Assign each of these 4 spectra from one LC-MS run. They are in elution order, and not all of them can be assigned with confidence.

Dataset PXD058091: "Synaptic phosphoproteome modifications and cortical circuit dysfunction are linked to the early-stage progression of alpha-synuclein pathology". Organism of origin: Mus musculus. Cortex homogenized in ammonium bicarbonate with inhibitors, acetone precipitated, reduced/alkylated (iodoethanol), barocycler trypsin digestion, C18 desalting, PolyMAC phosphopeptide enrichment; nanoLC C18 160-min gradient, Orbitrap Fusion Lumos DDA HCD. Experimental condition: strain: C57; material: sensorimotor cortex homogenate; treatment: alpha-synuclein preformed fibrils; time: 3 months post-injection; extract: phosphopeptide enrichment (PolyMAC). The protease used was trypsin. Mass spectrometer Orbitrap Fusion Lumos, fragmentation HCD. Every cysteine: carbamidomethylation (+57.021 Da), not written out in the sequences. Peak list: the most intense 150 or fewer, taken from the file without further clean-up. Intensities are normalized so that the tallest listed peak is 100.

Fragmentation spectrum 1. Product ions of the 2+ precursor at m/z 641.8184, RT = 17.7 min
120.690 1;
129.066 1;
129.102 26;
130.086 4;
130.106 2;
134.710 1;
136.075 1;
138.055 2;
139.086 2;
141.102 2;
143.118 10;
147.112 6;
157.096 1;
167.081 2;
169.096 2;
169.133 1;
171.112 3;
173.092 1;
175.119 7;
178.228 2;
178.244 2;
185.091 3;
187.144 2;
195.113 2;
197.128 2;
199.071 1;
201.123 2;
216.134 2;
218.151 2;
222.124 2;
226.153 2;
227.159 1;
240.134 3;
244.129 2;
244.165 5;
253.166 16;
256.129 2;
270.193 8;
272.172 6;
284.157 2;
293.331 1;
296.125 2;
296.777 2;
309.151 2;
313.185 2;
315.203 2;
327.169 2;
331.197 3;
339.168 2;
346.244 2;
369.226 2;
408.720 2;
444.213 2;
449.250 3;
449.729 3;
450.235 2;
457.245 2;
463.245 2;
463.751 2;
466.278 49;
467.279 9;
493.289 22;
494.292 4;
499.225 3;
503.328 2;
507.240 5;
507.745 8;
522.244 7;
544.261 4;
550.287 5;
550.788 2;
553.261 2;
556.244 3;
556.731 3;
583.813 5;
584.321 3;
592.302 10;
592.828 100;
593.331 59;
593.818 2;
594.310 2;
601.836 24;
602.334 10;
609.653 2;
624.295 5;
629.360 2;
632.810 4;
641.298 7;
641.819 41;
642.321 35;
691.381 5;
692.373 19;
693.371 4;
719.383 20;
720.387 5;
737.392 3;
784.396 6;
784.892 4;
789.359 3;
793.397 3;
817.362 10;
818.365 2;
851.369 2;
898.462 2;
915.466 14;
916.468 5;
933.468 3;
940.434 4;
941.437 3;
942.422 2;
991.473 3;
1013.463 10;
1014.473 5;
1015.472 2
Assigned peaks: 175.12: y1, 272.17: y2, 369.23: y3, 466.28: y4, 692.37: y6, 270.19: b2, 817.36: b7, 449.25: y4-NH3, 915.47: y9-H3PO4, 253.17: b2-NH3, 493.29: b5-H3PO4, 719.38: b7-H3PO4, 408.72: b8-H3PO4++, 457.25: b9-H3PO4++, 592.83: parent-H3PO4++, 632.81: parent-H2O++, 641.82: parent++, 195.11: internal PP, 467.28: y4 iso1, 494.29: b5-H3PO4 iso1, 593.33: parent-H3PO4++ iso1, 642.32: parent++ iso1, 693.37: y6 iso1, 720.39: b7-H3PO4 iso1, 818.37: b7 iso1, 916.47: y9-H3PO4 iso1
Interpretation: LRPGS(ph)PEPPPR
Certainty: 0.99
From protein: Dendrin (Ddn, Q80TS7); Observed mass: 1281.622 Da

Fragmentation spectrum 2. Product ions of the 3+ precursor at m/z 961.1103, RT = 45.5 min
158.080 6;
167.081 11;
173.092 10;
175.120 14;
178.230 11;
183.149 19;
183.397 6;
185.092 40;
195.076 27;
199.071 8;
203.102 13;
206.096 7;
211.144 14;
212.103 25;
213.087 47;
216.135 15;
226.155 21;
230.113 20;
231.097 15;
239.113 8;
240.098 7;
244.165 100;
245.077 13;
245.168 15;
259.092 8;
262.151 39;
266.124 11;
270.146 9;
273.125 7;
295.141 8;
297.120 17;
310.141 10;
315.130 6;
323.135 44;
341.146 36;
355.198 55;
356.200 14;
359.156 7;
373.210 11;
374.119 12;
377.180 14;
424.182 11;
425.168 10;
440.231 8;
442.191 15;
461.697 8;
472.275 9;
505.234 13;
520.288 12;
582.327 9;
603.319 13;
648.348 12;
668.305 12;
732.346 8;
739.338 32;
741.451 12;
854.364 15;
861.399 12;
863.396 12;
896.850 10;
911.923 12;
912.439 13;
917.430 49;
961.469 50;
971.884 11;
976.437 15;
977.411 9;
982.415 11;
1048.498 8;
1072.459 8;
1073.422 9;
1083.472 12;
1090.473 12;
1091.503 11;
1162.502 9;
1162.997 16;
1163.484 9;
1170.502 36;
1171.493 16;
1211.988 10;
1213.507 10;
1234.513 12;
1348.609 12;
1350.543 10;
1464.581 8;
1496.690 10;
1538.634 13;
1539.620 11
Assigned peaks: 175.12: y1, 262.15: y2, 377.18: y3, 505.23: y4, 668.31: y5, 739.34: y6, 854.36: y7, 982.42: y8, 1083.47: y9, 1170.50: y10, 203.10: b2, 741.45: b7, 185.09: b2-H2O, 315.13: internal QDA
Interpretation: TTSKPLIS(ph)VTAQSSTESTQDAYQDSR
Certainty: 0.45
Alternatives: TTSKPLISVT(ph)AQSSTESTQDAYQDSR (0.15); TTSKPLISVTAQS(ph)STESTQDAYQDSR (0.10); TTSKPLISVTAQSS(ph)TESTQDAYQDSR (0.10); another sequence or form (0.20)
The peaks do not settle the modification site.
From protein: Disks large-associated protein 2 (Dlgap2, Q8BJ42); Observed mass: 2880.309 Da

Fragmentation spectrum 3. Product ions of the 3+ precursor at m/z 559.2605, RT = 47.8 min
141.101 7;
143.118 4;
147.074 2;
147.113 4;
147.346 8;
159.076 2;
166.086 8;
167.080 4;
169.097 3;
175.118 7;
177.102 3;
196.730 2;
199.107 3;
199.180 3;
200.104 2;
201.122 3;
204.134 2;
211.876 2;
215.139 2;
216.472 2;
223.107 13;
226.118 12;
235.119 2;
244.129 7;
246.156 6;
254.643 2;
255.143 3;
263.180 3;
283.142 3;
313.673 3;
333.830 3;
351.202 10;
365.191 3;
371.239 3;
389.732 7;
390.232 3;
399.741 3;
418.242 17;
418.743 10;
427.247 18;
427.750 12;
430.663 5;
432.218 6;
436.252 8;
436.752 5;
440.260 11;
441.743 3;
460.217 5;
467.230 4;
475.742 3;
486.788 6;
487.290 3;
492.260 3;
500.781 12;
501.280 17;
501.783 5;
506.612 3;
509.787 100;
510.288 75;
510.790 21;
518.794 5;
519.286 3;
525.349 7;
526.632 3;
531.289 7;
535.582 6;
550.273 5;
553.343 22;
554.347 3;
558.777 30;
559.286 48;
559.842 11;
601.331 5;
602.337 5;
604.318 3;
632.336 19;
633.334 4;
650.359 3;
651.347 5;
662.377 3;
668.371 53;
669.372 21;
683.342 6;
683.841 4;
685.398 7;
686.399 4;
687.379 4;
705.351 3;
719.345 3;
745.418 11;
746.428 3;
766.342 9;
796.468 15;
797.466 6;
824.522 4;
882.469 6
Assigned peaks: 175.12: y1, 246.16: y2, 432.22: y4, 531.29: y5, 632.34: y6, 745.42: y7, 882.47: y8, 441.74: y8++, 535.58: y14+++, 169.10: b2, 705.35: y13-H3PO4++, 141.10: a2, 633.33: y6 iso1, 746.43: y7 iso1
Interpretation: APTS(ph)DEIHITVGEAR
Certainty: 0.45
Alternatives: APT(ph)SDEIHITVGEAR (0.40)
The peaks do not settle the modification site.
From protein: Protein kinase C gamma type (Prkcg, P63318); Observed mass: 1674.760 Da

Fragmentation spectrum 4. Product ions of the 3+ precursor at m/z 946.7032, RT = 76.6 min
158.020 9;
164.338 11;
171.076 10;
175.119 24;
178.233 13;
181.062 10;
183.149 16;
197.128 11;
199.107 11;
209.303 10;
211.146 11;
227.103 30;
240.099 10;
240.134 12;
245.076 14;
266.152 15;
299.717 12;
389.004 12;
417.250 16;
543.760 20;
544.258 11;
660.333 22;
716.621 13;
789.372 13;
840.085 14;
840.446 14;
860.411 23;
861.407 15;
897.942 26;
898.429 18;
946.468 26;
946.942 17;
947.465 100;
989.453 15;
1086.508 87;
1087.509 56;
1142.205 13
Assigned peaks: 175.12: y1, 417.25: y3, 660.33: y5, 789.37: y6, 860.41: y7, 989.45: y8, 1086.51: y9, 543.76: y9++, 181.06: b2-H3PO4, 199.11: internal PE-CO, 227.10: internal PE, 245.08: internal ED, 544.26: y9++ iso1, 861.41: y7 iso1, 1087.51: y9 iso1
Interpretation: (pyro)-QS(ph)MSSQS(ph)LDKAAEDMPEAEQDLER
Certainty: 0.20
Alternatives: (pyro)-QS(ph)MS(ph)SQSLDKAAEDMPEAEQDLER (0.20); (pyro)-QS(ph)MSS(ph)QSLDKAAEDMPEAEQDLER (0.20); (pyro)-QSMSS(ph)QS(ph)LDKAAEDMPEAEQDLER (0.10); another sequence or form (0.30)
The peaks do not settle the modification site.
Observed mass: 2837.088 Da